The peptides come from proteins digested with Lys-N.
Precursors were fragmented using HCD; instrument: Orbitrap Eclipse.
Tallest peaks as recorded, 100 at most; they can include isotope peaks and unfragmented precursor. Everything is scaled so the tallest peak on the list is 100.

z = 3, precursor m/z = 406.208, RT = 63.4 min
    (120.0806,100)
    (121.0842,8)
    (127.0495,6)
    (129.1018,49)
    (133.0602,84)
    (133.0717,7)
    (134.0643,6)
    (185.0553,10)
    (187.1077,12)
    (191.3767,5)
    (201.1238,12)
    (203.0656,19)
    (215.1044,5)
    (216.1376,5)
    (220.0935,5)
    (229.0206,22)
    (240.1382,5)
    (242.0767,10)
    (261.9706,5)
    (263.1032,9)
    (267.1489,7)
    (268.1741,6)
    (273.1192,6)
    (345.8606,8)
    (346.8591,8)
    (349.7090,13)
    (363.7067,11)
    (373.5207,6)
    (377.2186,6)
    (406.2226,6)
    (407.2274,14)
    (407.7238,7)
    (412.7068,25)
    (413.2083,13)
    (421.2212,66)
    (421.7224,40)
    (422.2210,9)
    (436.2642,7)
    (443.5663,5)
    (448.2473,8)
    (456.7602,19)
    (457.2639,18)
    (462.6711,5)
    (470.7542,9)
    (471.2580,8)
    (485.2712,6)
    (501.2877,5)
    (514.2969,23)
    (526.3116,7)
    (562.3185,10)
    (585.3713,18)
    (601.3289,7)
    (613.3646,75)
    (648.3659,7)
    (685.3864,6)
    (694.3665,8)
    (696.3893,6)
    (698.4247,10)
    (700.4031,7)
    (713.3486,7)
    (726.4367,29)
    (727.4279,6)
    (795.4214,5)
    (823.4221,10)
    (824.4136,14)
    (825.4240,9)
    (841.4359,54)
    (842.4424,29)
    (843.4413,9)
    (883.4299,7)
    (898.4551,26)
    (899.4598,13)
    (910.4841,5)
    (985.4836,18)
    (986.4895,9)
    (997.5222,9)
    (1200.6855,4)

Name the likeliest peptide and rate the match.
KRFFFDVGSN
Estimated confidence: 0.99
Not ruled out: -

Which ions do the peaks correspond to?
120.08 F immonium, 121.08 F immonium 13C, 133.06 y_1, 134.06 y_1 13C, 203.07 y_2-NH3, 220.09 y_2, 263.10 int. FD, 268.17 b_2-NH3, 363.71 b_5++, 412.71 b_6-NH3++, 413.21 b_6-NH3++ 13C, 421.22 b_6++, 421.72 b_6++ 13C, 422.22 b_6++ 13C2, 470.75 b_7++, 471.26 b_7++ 13C, 823.42 b_6-H2O, 824.41 b_6-NH3, 825.42 b_6-NH3 13C, 841.44 b_6, 842.44 b_6 13C, 843.44 b_6 13C2, 997.52 b_8

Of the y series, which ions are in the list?
y1 and y2.

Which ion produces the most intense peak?
You are looking at F immonium at m/z 120.0806, which corresponds to the immonium ion of phenylalanine.